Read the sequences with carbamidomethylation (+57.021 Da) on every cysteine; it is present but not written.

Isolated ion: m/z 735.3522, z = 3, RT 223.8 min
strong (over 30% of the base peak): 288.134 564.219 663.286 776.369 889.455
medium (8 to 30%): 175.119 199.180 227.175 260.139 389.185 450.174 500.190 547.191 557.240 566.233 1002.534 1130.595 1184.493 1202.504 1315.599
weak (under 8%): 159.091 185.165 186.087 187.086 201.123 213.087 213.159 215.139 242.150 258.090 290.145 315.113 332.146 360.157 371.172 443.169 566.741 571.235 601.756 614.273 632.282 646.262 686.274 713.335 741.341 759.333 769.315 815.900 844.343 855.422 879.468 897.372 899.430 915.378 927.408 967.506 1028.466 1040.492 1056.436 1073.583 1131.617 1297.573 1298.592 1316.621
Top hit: TWTWGPCGQGAILLVNCDR, 99%
Mods: only the fixed ones
Precursor error: +2.0 ppm
Protein: Protein-arginine deiminase type-4 (PADI4, Q9UM07)
Position in protein: 138-156
Species: Homo sapiens
Stretches of unproven order: T1-W2, W4-G5, P6-Q9
Peak identities: 159.091: W immonium | 175.119: y1 | 185.165: internal LV-28 | 186.087: internal GQ | 199.180: internal IL-28 | 213.159: internal LV | 227.175: internal IL | 242.150: internal GAI | 258.090: internal PC | 260.139: a2 | 288.134: b2 | 290.145: y2 | 315.113: internal GPC | 332.146: y5^2 | 371.172: b3-18 | 389.185: b3 | 443.169: internal PCGQ | 450.174: y3 | 500.190: internal PCGQG | 547.191: y4-17 | 564.219: y4 | 614.273: b5-18 | 632.282: b5 | 646.262: y5-17 | 663.286: y5 | 776.369: y6 | 889.455: y7 | 899.430: y16-18^2 | 1002.534: y8 | 1056.436: b9-18 | 1073.583: y9 | 1130.595: y10 | 1184.493: b11-18 | 1202.504: b11 | 1297.573: b12-18

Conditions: Derived from Homo sapiens. Recorded for this sample: material: peripheral blood mononuclear cell nuclear extract; treatment: none (nuclear proteome); extract: nuclear extract, FASP digest; method: label-free, SAX fractionation; fraction: SAX pH 6. Peptides were produced with trypsin as the protease. Fragmentation used: HCD.